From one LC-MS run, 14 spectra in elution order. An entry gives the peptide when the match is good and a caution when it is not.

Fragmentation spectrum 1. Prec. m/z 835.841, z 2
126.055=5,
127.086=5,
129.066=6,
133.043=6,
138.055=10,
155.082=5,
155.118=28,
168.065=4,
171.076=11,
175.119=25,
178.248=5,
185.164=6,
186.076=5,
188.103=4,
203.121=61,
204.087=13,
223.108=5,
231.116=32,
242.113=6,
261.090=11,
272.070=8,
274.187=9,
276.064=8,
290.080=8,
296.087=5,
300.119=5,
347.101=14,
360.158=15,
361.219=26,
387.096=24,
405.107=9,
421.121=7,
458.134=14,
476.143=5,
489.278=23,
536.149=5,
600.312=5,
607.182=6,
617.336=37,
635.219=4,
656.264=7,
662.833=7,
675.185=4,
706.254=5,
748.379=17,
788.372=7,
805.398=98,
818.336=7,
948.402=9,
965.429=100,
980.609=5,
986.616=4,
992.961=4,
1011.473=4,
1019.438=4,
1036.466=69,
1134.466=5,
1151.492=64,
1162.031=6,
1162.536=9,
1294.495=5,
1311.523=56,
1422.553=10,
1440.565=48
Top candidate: VMEC(cam)DAC(cam)GMQQSVR (prob. 99%)
Bonds covered: 12 of 13
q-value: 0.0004
Organism: Homo sapiens
Explained peaks: 133.043 (imm(C(cam))), 175.119 (y1), 203.121 (a2), 231.116 (b2), 261.090 (ME internal), 272.070 (EC(cam)-H2O internal), 274.187 (y2), 276.064 (C(cam)D internal), 290.080 (EC(cam) internal), 347.101 (C(cam)DA internal), 360.158 (b3), 361.219 (y3), 387.096 (EC(cam)D-H2O internal), 405.107 (EC(cam)D internal), 421.121 (MEC(cam) internal), 476.143 (EC(cam)DA internal), 489.278 (y4), 536.149 (MEC(cam)D internal), 600.312 (y5-NH3), 617.336 (y5), 635.219 (b5), 656.264 (y11^2+), 706.254 (b6), 748.379 (y6), 788.372 (y7-NH3), 805.398 (y7), 948.402 (y8-NH3), 965.429 (y8), 1019.438 (y9-NH3), 1036.466 (y9), 1134.466 (y10-NH3), 1151.492 (y10), 1294.495 (y11-NH3), 1311.523 (y11), 1422.553 (y12-H2O), 1440.565 (y12)

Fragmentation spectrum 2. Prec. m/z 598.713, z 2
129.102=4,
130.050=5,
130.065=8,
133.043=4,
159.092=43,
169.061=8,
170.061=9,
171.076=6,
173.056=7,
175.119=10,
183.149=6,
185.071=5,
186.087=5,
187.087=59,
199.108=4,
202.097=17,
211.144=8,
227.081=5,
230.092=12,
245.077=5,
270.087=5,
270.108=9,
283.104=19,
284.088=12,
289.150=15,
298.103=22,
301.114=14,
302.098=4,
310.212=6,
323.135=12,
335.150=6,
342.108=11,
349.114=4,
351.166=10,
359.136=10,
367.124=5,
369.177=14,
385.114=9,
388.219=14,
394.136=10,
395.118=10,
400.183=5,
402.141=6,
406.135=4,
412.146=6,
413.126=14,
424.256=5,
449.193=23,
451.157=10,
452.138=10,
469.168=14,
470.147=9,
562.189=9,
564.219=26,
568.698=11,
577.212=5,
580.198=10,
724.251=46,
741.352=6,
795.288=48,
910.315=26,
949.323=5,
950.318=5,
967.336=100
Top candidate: (carb)-WGDAC(cam)DNC(cam)R (prob. 85%)
Bonds covered: 8 of 8
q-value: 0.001
Organism: Homo sapiens
Explained peaks: 133.043 (imm(C(cam))), 159.092 (imm(W)), 173.056 (GD internal), 175.119 (y1), 202.097 (a1), 230.092 (b1), 335.150 (y2), 402.141 (b3), 449.193 (y3), 564.219 (y4), 724.251 (y5), 795.288 (y6), 910.315 (y7), 949.323 (y8-H2O), 950.318 (y8-NH3), 967.336 (y8)

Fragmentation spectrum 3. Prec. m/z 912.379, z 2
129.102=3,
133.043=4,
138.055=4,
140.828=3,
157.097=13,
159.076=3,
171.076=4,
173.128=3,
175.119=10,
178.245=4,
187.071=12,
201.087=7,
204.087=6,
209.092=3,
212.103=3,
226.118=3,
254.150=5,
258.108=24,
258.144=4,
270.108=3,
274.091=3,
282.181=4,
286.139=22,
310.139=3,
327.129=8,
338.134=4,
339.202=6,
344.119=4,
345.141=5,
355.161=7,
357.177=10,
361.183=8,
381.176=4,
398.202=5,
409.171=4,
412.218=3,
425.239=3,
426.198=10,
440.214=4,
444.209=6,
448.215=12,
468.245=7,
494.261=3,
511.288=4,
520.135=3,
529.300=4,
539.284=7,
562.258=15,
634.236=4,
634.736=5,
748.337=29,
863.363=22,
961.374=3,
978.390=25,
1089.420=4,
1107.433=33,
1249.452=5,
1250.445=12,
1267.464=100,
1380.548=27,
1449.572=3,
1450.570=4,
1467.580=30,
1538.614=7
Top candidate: VGEASIC(cam)EDDWNSGER (prob. 99%)
Bonds covered: 13 of 15
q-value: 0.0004
Organism: Homo sapiens
Explained peaks: 129.102 (a2), 133.043 (imm(C(cam))), 157.097 (b2), 159.076 (AS internal), 175.119 (y1), 187.071 (GE internal), 201.087 (EA internal), 258.108 (GEA internal), 258.144 (a3), 286.139 (b3), 345.141 (GEAS internal), 357.177 (b4), 361.183 (y3), 426.198 (b5-H2O), 444.209 (b5), 448.215 (y4), 520.135 (C(cam)EDD internal), 539.284 (b6-H2O), 562.258 (y5), 634.236 (y10^2+), 634.736 (y10^2+ 13C), 748.337 (y6), 863.363 (y7), 978.390 (y8), 1089.420 (y9-H2O), 1107.433 (y9), 1249.452 (y10-H2O), 1250.445 (y10-NH3), 1267.464 (y10), 1380.548 (y11), 1449.572 (y12-H2O), 1450.570 (y12-H2O 13C), 1467.580 (y12), 1538.614 (y13)

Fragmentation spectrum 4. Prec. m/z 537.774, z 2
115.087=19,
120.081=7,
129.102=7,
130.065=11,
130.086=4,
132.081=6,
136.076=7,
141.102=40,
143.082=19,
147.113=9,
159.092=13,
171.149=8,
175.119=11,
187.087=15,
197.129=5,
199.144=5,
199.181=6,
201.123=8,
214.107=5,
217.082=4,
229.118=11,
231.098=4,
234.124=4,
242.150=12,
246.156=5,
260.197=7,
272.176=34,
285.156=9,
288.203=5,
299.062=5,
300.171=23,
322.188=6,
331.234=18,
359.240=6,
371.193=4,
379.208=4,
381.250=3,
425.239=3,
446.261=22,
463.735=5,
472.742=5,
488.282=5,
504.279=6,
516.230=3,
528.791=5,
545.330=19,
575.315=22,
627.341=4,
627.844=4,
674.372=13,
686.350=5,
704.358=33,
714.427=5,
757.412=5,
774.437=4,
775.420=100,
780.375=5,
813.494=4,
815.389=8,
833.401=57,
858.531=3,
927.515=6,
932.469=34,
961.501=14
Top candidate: (carb)-VVEESELAR (prob. 80%)
Explained peaks: 115.087 (a1), 143.082 (b1), 175.119 (y1), 242.150 (b2), 246.156 (y2), 359.240 (y3), 371.193 (b3), 488.282 (y4), 575.315 (y5), 686.350 (y6-H2O), 704.358 (y6), 815.389 (y7-H2O), 833.401 (y7), 932.469 (y8)

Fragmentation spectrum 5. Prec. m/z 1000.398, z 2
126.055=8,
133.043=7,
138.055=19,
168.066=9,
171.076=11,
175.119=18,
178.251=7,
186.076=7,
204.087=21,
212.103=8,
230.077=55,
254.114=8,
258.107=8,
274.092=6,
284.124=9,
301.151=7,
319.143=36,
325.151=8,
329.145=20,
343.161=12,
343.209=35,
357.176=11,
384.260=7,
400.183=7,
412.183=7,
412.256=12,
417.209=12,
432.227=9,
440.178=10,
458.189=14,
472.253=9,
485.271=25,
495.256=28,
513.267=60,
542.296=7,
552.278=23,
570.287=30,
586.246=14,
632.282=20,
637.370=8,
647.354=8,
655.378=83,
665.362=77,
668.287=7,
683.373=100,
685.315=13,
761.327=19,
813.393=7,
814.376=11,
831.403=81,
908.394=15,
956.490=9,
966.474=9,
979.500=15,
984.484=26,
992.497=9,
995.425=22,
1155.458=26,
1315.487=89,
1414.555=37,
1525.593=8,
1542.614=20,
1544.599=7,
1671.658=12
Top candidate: NN(deam)VEQVC(cam)C(cam)SFEC(cam)Q(deam)PAR (prob. 65%); N(deam)NVEQVC(cam)C(cam)SFEC(cam)Q(deam)PAR (prob. 35%)
Organism: Homo sapiens
Explained peaks (best match): 133.043 (imm(C(cam))), 175.119 (y1), 230.077 (b2), 301.151 (a3), 329.145 (b3), 343.209 (y3), 357.176 (VEQ internal), 440.178 (b4-H2O), 458.189 (b4), 472.253 (y4), 586.246 (b5), 632.282 (y5), 668.287 (b6-NH3), 685.315 (b6), 761.327 (y6), 908.394 (y7), 995.425 (y8), 1155.458 (y9), 1315.487 (y10), 1414.555 (y11), 1525.593 (y12-NH3), 1542.614 (y12), 1671.658 (y13)

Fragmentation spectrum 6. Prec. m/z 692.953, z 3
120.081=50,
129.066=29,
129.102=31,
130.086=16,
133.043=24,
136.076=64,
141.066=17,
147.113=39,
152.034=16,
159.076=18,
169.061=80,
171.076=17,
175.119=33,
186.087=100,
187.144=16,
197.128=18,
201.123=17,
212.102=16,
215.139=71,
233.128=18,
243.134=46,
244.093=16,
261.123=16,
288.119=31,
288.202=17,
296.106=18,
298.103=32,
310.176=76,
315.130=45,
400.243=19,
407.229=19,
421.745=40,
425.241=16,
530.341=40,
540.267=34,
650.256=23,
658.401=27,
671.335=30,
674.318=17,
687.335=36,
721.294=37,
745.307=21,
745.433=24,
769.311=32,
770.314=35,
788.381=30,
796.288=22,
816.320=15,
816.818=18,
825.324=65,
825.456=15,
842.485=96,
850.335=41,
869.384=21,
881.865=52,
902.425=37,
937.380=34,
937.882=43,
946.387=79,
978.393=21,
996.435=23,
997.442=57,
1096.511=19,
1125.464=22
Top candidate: GQELC(cam)ADYSENTFTEYK with a sodium ion in place of a proton (+21.982 Da) (unlocalised) (prob. 90%)
Explained peaks: 120.081 (imm(F)), 129.102 (y1-H2O), 130.086 (y1-NH3), 133.043 (imm(C(cam))), 136.076 (imm(Y)), 147.113 (y1), 169.061 (b2-NH3), 186.087 (b2), 215.139 (EL-CO internal), 243.134 (EL internal), 244.093 (EN internal), 298.103 (b3-NH3), 310.176 (y2), 315.130 (b3), 540.267 (y4), 687.335 (y5), 745.307 (y12^2+), 788.381 (y6), 796.288 (b7), 816.320 (y13-H2O^2+), 816.818 (y13-NH3^2+), 825.324 (y13^2+), 881.865 (y14^2+), 902.425 (y7), 937.380 (y15-H2O^2+), 937.882 (y15-H2O^2+ 13C), 946.387 (y15^2+)

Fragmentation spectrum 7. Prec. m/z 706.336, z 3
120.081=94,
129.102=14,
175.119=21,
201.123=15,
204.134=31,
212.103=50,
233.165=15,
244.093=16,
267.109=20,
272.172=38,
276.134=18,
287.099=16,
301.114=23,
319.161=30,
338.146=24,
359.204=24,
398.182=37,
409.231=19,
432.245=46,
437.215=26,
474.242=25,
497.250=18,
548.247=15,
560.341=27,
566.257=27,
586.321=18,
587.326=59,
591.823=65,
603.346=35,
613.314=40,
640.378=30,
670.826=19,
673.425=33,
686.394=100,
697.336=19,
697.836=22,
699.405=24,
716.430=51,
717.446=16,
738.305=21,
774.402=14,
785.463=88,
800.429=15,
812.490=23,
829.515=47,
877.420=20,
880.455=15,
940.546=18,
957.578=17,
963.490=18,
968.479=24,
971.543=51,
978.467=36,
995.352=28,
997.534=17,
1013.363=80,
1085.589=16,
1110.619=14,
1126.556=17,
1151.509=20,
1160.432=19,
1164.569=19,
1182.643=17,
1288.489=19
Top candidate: EHAVEGDC(cam)DFQLLK(carb)LDGK (prob. 90%)
Bonds covered: 13 of 17
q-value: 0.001
Organism: Homo sapiens
Explained peaks: 120.081 (imm(F)), 129.102 (y1-H2O), 204.134 (y2), 267.109 (b2), 319.161 (y3), 338.146 (b3), 432.245 (y4), 437.215 (b4), 548.247 (b5-H2O), 566.257 (b5), 586.321 (y5-NH3), 603.346 (y5), 699.405 (y6-NH3), 716.430 (y6), 738.305 (b7), 812.490 (y7-NH3), 829.515 (y7), 940.546 (y8-NH3), 957.578 (y8), 995.352 (b9-H2O), 1013.363 (b9), 1160.432 (b10), 1288.489 (b11)

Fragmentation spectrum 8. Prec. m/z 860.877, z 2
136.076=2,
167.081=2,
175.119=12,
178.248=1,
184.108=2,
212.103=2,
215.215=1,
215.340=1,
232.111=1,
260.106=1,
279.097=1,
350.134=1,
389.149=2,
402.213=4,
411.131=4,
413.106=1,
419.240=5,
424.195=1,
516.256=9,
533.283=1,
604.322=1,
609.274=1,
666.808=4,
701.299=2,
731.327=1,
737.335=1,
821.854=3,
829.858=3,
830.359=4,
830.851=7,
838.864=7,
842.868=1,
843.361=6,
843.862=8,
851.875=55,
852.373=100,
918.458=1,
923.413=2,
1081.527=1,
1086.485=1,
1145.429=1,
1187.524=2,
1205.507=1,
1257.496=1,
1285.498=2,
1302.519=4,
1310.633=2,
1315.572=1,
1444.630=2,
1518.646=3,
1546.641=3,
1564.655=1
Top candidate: QMEQTYWQANPFR with a sodium ion in place of a proton (+21.982 Da) (unlocalised) (prob. 90%)
Organism: Homo sapiens
Explained peaks: 136.076 (imm(Y)), 175.119 (y1), 184.108 (NP-CO internal), 212.103 (NP internal), 232.111 (a2), 260.106 (b2), 402.213 (y3-NH3), 411.131 (b3), 419.240 (y3), 516.256 (y4-NH3), 533.283 (y4), 604.322 (y5), 731.327 (y11^2+), 851.875 (parent-H2O^2+), 852.373 (parent-NH3^2+), 918.458 (y7), 1081.527 (y8), 1285.498 (b10-NH3), 1302.519 (b10), 1310.633 (y10), 1444.630 (y11-NH3), 1518.646 (a12), 1546.641 (b12)

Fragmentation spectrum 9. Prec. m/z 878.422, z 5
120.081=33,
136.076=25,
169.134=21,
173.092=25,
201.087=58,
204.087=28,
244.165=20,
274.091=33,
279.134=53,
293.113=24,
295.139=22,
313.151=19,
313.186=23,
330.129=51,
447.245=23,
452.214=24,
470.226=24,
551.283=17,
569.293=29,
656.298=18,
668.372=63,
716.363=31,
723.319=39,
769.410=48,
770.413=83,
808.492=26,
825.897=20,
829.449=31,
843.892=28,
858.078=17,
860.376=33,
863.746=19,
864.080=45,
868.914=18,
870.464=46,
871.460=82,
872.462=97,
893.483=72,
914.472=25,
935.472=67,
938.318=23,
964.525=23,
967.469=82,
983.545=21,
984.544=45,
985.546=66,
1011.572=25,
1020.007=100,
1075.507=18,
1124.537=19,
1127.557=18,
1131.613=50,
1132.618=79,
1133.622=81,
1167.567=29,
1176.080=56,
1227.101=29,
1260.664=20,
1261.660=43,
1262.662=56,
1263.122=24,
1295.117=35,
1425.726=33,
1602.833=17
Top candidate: TPFVTHPGYDTGN(deam)GIQLPGTSGQQPSVGQQM(ox)IFEEHGFRR (prob. 40%)
Explained peaks: 120.081 (imm(F)), 136.076 (imm(Y)), 723.319 (b14^2+), 825.897 (y13^2+), 843.892 (b16^2+), 863.746 (y23^3+), 864.080 (y23^3+ 13C), 935.472 (y16-CH4SO^2+), 967.469 (y16^2+), 1167.567 (y20^2+), 1263.122 (y23-CH4SO^2+), 1295.117 (y23^2+)

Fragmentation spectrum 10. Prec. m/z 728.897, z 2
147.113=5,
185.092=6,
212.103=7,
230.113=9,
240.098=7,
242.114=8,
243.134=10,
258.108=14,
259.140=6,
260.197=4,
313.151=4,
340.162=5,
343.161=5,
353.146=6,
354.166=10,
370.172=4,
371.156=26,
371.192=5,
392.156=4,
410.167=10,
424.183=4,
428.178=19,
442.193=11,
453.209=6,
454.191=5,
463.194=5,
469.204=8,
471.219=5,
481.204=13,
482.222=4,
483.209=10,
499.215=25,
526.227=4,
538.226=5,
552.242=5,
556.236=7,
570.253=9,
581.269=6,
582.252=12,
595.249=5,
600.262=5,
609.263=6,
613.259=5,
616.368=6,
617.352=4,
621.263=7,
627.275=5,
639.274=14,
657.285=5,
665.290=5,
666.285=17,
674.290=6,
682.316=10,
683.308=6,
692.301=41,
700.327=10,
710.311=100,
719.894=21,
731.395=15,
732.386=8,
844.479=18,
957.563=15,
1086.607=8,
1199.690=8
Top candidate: QELELLN(deam)NELLK (prob. 50%); QELELLNN(deam)ELLK (prob. 45%)
Organism: Homo sapiens
Explained peaks (best match): 147.113 (y1), 230.113 (a2), 240.098 (b2-H2O), 258.108 (b2), 260.197 (y2), 343.161 (LN(deam)N internal), 354.166 (b3-NH3), 371.192 (b3), 482.222 (b4-H2O), 483.209 (b4-NH3), 616.368 (y5), 719.894 (parent-H2O^2+), 731.395 (y6), 844.479 (y7), 957.563 (y8), 1086.607 (y9), 1199.690 (y10)

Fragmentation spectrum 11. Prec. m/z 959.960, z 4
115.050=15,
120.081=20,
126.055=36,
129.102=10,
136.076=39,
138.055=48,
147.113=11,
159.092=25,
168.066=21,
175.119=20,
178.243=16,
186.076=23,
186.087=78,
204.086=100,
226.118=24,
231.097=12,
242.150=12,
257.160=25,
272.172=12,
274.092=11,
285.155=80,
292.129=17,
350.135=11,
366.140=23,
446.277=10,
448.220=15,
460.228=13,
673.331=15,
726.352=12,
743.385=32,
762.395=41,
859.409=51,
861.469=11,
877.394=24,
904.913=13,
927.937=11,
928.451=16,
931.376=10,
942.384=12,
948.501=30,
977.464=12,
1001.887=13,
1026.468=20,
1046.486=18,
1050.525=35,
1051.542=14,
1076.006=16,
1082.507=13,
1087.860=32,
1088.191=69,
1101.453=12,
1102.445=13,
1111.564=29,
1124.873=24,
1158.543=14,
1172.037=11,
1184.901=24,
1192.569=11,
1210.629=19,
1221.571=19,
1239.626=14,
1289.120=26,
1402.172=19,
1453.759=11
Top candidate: (carb)-AAVYQPQPHPQPPPYGHC(cam)VTDSGVVYSVGMQWLK (prob. 40%)
Explained peaks: 115.050 (b1), 129.102 (y1-H2O), 136.076 (imm(Y)), 147.113 (y1), 159.092 (imm(W)), 186.087 (b2), 257.160 (a3), 285.155 (b3), 446.277 (y3), 448.220 (b4), 460.228 (PQPH internal), 673.331 (b6), 762.395 (y6), 861.469 (y7), 948.501 (y8), 1026.468 (b18-NH3^2+), 1076.006 (b19-NH3^2+), 1087.860 (y29^3+), 1088.191 (y29^3+ 13C), 1111.564 (y9), 1184.901 (y31^3+), 1210.629 (y10), 1289.120 (y23^2+), 1453.759 (y13)

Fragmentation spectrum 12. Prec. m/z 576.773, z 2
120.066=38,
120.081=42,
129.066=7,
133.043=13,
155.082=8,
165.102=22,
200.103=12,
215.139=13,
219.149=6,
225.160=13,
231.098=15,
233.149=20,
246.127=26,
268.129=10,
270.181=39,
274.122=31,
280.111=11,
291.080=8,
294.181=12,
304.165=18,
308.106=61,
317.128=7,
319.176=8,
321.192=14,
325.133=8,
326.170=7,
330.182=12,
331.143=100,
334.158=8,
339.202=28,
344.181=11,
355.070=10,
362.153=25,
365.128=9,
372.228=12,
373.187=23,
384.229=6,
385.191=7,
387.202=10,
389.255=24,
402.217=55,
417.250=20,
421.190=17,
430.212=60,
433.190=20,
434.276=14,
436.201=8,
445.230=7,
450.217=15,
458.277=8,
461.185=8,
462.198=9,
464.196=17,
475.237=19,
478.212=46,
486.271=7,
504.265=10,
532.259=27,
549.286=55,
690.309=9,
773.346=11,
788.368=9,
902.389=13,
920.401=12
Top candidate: AGAFDDLTELT (prob. 99%)
Bonds covered: 6 of 10
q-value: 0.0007
Organism: Homo sapiens
Explained peaks: 120.066 (y1), 120.081 (imm(F)), 129.066 (b2), 200.103 (b3), 215.139 (y2-H2O), 233.149 (y2), 344.181 (y3-H2O), 445.230 (y4-H2O), 462.198 (b5), 690.309 (b7), 773.346 (b8-H2O), 788.368 (y7-H2O), 902.389 (b9-H2O), 920.401 (b9)

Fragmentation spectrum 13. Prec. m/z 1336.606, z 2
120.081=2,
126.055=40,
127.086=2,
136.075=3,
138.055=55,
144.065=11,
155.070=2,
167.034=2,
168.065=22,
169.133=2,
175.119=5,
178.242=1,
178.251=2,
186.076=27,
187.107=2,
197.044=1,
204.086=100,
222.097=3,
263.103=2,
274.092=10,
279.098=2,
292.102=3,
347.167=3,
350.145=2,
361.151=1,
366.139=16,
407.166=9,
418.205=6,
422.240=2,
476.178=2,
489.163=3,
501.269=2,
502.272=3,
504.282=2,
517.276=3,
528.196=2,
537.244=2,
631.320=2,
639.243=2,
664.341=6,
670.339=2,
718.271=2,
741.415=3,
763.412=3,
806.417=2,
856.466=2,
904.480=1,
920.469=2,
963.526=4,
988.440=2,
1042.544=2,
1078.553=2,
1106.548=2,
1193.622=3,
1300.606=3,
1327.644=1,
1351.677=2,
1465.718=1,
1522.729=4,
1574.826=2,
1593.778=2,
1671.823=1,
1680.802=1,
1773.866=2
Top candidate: EDFDVEAADSAGNC(cam)LDSLVFVAGDR (prob. 90%)
Bonds covered: 13 of 24
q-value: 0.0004
Organism: Homo sapiens
Explained peaks: 120.081 (imm(F)), 175.119 (y1), 347.167 (y3), 418.205 (y4), 489.163 (b4-H2O), 517.276 (y5), 664.341 (y6), 763.412 (y7), 963.526 (y9), 1078.553 (y10), 1351.677 (y12), 1465.718 (y13), 1522.729 (y14), 1593.778 (y15), 1680.802 (y16)

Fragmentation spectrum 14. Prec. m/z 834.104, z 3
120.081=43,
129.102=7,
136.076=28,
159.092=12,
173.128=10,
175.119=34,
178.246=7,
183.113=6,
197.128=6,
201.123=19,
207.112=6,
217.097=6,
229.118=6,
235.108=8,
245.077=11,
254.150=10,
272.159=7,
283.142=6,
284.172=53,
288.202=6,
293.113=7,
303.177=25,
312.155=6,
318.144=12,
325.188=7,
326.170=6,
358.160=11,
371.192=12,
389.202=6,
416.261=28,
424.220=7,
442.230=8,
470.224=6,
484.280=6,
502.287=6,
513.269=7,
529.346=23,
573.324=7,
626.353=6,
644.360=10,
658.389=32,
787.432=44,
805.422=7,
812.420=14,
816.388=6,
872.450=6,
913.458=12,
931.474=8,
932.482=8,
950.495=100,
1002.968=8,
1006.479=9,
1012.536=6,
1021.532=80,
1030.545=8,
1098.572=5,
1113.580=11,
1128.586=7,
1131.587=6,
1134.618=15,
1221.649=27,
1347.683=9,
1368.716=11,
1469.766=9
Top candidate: ISTSLAAGTEVTFSLAYEELLQR picked at isotope +1 (prob. 99%)
Bonds covered: 18 of 22
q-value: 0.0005
Organism: Homo sapiens
Explained peaks: 120.081 (imm(F)), 136.076 (imm(Y)), 173.128 (a2), 175.119 (y1), 183.113 (b2-H2O), 201.123 (b2), 207.112 (FS-CO internal), 217.097 (FS-H2O internal), 229.118 (EV internal), 235.108 (FS internal), 254.150 (SLA-H2O internal), 272.159 (SLA internal), 293.113 (YE internal), 303.177 (y2), 371.192 (b4-H2O), 389.202 (b4), 416.261 (y3), 484.280 (b5-H2O), 502.287 (b5), 529.346 (y4), 573.324 (b6), 626.353 (b7-H2O), 644.360 (b7), 658.389 (y5), 787.432 (y6), 913.458 (b10-H2O), 931.474 (b10), 932.482 (y7-H2O), 950.495 (y7), 1012.536 (b11-H2O), 1021.532 (y8), 1030.545 (b11), 1113.580 (b12-H2O), 1131.587 (b12), 1134.618 (y9), 1221.649 (y10), 1347.683 (b14-H2O), 1368.716 (y11), 1469.766 (y12)

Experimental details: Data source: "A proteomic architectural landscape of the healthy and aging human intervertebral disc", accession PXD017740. The sample is from Homo sapiens. Proteolysis was carried out with trypsin. Fragmentation by HCD; spectra measured on Orbitrap Fusion Lumos.